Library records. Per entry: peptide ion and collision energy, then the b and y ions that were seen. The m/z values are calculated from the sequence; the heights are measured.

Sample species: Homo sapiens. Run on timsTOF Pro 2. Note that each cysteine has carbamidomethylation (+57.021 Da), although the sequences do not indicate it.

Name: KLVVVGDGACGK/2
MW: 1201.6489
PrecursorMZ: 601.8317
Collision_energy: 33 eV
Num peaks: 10
341.255 56 b3
364.165 65 y3
440.323 23 b4
492.223 53 y5
539.392 98 b5
664.272 100 y7
763.340 77 y8
768.461 23 b8
862.409 23 y9
961.477 35 y10

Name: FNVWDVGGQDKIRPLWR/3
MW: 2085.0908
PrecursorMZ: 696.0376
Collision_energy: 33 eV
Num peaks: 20
262.119 56 b2
361.187 23 b3
361.198 23 y2
420.764 47 y6^2+
484.811 85 y7^2+
542.325 25 y8^2+
547.266 12 b4
571.335 40 y4
606.354 33 y9^2+
634.865 82 y10^2+
662.293 89 b5
663.375 97 y11^2+
712.910 73 y12^2+
761.362 12 b6
770.423 94 y13^2+
863.457 100 b15^2+
863.463 96 y14^2+
912.997 19 y15^2+
968.615 19 y7
970.018 57 y16^2+

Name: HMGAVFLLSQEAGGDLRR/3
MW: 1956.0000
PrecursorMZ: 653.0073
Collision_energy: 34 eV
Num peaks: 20
269.107 9 b2
326.128 25 b3
378.697 59 b7^2+
397.165 56 b4
437.230 77 y8^2+
444.304 18 y3
501.260 100 y9^2+
544.776 64 y10^2+
601.318 35 y11^2+
643.302 22 b6
673.374 22 y6
744.411 29 y7
756.386 12 b7
757.359 9 b15^2+
780.928 45 y14^2+
844.958 33 y16^2+
869.470 23 b8
873.454 27 y8
910.478 96 y17^2+
1088.544 26 y10

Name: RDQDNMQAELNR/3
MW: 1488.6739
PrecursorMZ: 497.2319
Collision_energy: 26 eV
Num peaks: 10
380.656 88 b6^2+
402.246 33 y3
515.221 58 b4
531.289 57 y4
602.326 100 y5
629.264 94 b5
730.384 36 y6
760.304 37 b6
861.425 42 y7
888.363 21 b7

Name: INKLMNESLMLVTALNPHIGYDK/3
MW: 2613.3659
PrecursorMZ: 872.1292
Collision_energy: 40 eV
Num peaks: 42
356.229 20 b3
415.214 77 y7^2+
425.203 10 y3
465.739 32 b8^2+
469.313 68 b4
472.235 60 y8^2+
482.225 53 y4
522.281 54 b9^2+
528.777 10 y9^2+
564.296 44 y10^2+
587.802 25 b10^2+
595.309 10 y5
600.354 20 b5
614.820 92 y11^2+
644.344 25 b11^2+
664.354 66 y12^2+
693.878 54 b12^2+
714.397 22 b6
732.367 19 y6
744.402 80 b13^2+
829.420 100 y7
843.439 11 b7
893.484 30 b16^2+
930.471 22 b8
943.463 34 y8
950.995 61 y17^2+
1008.017 23 y18^2+
1043.555 11 b9
1056.547 23 y9
1067.082 10 b19^2+
1073.537 24 y19^2+
1127.584 10 y10
1174.596 74 b10
1177.124 54 b21^2+
1194.127 10 y21^2+
1228.632 88 y11
1287.680 46 b11
1327.700 14 y12
1386.748 11 b12
1440.785 26 y13
1487.796 46 b13
1571.825 47 y14

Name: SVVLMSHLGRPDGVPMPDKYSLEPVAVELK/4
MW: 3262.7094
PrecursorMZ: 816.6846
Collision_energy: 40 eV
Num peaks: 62
187.108 23 b2
260.197 26 y2
286.176 66 b3
378.237 30 y7^2+
389.239 61 y3
399.260 25 b4
442.758 34 y8^2+
488.308 57 y4
530.301 31 b5
540.803 27 b10^2+
559.345 52 y5
589.329 7 b11^2+
617.333 12 b6
624.348 12 y11^2+
646.843 27 b12^2+
658.413 17 y6
675.353 32 b13^2+
688.395 29 y12^2+
724.888 96 b14^2+
745.909 4 y13^2+
754.392 29 b7
755.466 100 y7
773.414 21 b15^2+
794.435 58 y14^2+
838.934 32 b16^2+
859.955 16 y15^2+
867.476 24 b8
884.509 61 y8
887.461 3 b17^2+
908.482 15 y16^2+
924.497 27 b9
944.974 15 b18^2+
986.527 20 y18^2+
997.593 23 y9
1009.022 11 b19^2+
1080.598 8 b10
1084.625 51 y10
1090.553 3 b20^2+
1092.567 29 y20^2+
1134.069 18 b21^2+
1170.617 3 y21^2+
1177.651 4 b11
1190.611 7 b22^2+
1199.128 17 y22^2+
1247.688 58 y11
1255.133 8 b23^2+
1255.670 22 y23^2+
1292.678 3 b12
1303.659 9 b24^2+
1324.199 3 y24^2+
1367.715 7 y25^2+
1375.783 13 y12
1388.712 12 b26^2+
1433.235 11 y26^2+
1448.768 15 b14
1489.778 15 y27^2+
1490.810 3 y13
1502.767 14 b28^2+
1545.821 4 b15
1587.863 7 y14
1588.846 18 y29^2+
1676.861 7 b16

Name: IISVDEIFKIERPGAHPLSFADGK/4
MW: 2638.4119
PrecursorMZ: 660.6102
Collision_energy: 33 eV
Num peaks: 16
390.198 65 y4
537.267 40 y5
624.299 33 y6
676.857 61 y13^2+
737.383 14 y7
797.920 65 y15^2+
834.436 47 y8
861.968 15 y16^2+
935.502 18 y17^2+
971.495 15 y9
992.044 18 y18^2+
1042.532 19 y10
1056.565 47 y19^2+
1114.079 100 y20^2+
1163.613 93 y21^2+
1196.606 29 y12

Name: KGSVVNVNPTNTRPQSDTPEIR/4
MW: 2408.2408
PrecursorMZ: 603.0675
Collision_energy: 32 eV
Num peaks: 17
288.203 49 y2
372.224 57 b4
471.293 75 b5
514.298 58 y4
521.762 65 y9^2+
585.336 59 b6
599.812 14 y10^2+
615.346 52 y5
650.336 66 y11^2+
684.404 29 b7
707.358 51 y12^2+
730.373 14 y6
757.882 33 y13^2+
798.447 59 b8
806.408 100 y14^2+
863.429 51 y15^2+
1042.516 28 y9